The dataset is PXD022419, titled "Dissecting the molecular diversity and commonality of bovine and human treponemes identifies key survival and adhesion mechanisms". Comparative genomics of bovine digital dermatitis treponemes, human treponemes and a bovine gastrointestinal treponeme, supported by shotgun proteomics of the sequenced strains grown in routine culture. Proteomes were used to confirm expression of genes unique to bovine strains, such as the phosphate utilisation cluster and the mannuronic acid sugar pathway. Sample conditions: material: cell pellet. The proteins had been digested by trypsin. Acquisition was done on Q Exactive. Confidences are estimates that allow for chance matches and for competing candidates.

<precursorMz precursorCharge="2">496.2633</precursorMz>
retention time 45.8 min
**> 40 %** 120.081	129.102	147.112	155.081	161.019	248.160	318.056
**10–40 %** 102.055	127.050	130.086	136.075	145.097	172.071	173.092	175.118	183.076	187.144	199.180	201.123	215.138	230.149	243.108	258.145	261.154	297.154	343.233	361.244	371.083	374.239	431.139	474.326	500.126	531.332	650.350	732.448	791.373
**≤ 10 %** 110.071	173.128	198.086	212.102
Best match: GNAVFELGGK
Conf.: 0.99
Other possibilities: n/a
Theoretical neutral mass: 990.5134 Da; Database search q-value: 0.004; Precursor neutral mass: 990.512 Da; Order not shown by the fragments: G1-N2, F5-E6
Fragment assignments: 102.055 immonium E, 120.081 immonium F, 129.102 y1-H2O, 130.086 y1-NH3, 147.112 y1, 172.071 b2, 243.108 b3, 261.154 y3, 374.239 y4, 650.350 y6